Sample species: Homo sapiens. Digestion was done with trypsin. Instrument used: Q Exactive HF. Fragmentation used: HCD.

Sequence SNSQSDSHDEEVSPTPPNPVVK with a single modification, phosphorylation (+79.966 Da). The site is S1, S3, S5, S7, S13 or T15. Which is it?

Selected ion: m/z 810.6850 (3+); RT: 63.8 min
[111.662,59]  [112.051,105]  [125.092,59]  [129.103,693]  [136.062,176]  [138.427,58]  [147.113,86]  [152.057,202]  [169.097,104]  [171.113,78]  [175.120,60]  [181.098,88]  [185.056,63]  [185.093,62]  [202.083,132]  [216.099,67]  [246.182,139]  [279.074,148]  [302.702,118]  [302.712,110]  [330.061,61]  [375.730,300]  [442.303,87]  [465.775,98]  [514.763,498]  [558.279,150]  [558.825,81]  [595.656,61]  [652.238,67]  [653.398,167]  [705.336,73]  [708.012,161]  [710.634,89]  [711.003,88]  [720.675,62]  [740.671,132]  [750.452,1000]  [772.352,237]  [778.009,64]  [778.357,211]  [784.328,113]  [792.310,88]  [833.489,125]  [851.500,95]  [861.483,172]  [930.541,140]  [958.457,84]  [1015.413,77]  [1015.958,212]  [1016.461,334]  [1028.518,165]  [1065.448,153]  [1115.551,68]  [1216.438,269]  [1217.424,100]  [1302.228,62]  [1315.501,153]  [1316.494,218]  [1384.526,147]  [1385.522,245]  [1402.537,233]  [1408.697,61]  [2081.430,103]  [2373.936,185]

The peptide is SNSQSDSHDEEVSPT[Phospho]PPNPVVK; the site is T15. Localization to T15 is in line with y9++ at 514.763, y9 at 1028.518 and b13 at 1402.537; localization to S13 is not. There is a fit between y9++ at 514.763, b11 at 1216.438 and b13 at 1402.537 and T15, and none between y9++ at 514.763, b11 at 1216.438 and b13 at 1402.537 and S7. Compatible with y9++ at 514.763, b11 at 1216.438 and b13 at 1402.537: T15. Not compatible: S5.

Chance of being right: 99%
Peaks accounted for:
129.10 y1-H2O
147.11 y1
185.06 b2-NH3
185.09 internal-SP
202.08 b2
216.10 internal-SQ
246.18 y2
279.07 internal-PT[Phospho]
375.73 y7++
442.30 y4
465.78 y9-H3PO4++
514.76 y9++
558.28 y10++
558.83 y11-H3PO4++
653.40 y6
750.45 y7
833.49 y8-H3PO4
930.54 y9-H3PO4
958.46 y18-H3PO4++
1028.52 y9
1115.55 y10
1216.44 b11
1315.50 b12
1316.49 b12 13C
1384.53 b13-H2O
1385.52 b13-NH3
1402.54 b13